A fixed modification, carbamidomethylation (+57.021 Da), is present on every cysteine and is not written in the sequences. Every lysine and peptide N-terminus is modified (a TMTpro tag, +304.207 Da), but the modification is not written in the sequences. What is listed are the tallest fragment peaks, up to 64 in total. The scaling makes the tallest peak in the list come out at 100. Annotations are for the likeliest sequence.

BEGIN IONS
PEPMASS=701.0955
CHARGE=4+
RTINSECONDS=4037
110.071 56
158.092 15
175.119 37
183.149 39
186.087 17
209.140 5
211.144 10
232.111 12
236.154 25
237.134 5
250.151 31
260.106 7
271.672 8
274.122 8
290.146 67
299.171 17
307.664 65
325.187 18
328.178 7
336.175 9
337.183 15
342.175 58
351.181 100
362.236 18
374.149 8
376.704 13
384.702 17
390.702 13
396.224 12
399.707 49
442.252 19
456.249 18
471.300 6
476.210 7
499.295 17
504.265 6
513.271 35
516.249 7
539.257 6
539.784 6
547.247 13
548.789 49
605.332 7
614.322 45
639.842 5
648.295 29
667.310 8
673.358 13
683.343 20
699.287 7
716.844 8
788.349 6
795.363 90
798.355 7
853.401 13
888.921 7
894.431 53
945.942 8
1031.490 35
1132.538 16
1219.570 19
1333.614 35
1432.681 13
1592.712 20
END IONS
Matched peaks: 175.119 (y1), 290.146 (y2), 476.210 (y4), 547.247 (y5), 648.295 (y6), 795.363 (y7), 894.431 (y8), 1031.490 (y9), 516.249 (y9++), 1132.538 (y10), 1219.570 (y11), 1333.614 (y12), 667.310 (y12++), 1432.681 (y13), 716.844 (y13++), 1592.712 (y14), 853.401 (y15++), 888.921 (y16++), 945.942 (y17++), 362.236 (b1), 499.295 (b2), 250.151 (b2++), 614.322 (b3), 307.664 (b3++), 351.181 (b4++), 399.707 (b5++), 456.249 (b6++), 513.271 (b7++), 548.789 (b8++), 605.332 (b9++), 158.092 (y1-NH3), 788.349 (y14-NH3++), 683.343 (b4-H2O), 342.175 (b4-H2O++), 390.702 (b5-H2O++), 504.265 (b7-H2O++), 539.784 (b8-H2O++), 471.300 (a2), 183.149 (internal PI-CO), 186.087 (internal NA), 209.140 (internal HV-CO), 211.144 (internal PI), 232.111 (internal CV-CO), 237.134 (internal HV), 260.106 (internal CV), 274.122 (internal IC), 299.171 (internal INA), 325.187 (internal PIN), 374.149 (internal CVN), 396.224 (internal PINA), 110.071 (immonium H)
Putative IDs:
#1 GHDSPINAICVNSTHVFTAADDR 0.99
Formula: C112[13C]7H186N34[15N]2O40S; Calculated mass: 2800.3523 Da; Error: +0.2 ppm; Explained intensity: 89%; Protein: Kinesin-like protein KIF21A (Kif21a, Q9QXL2); Protein's organism: Mus musculus; Order not shown by the fragments: A20-D21

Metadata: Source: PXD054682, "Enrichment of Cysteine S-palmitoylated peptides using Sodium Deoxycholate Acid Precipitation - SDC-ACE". The study's record names Acyrthosiphon pisum and Mus musculus. Carbonate membrane enrichment, NEM blocking of free cysteines, Lys-C/trypsin digestion, TMTpro labelling, SDC acid precipitation, DTT de-palmitoylation and iodoacetamide alkylation, high-pH RP fractionation into 20 fractions; nanoLC C18, Orbitrap Exploris 480, HCD. Proteolysis was carried out with trypsin. Fragmentation used: HCD.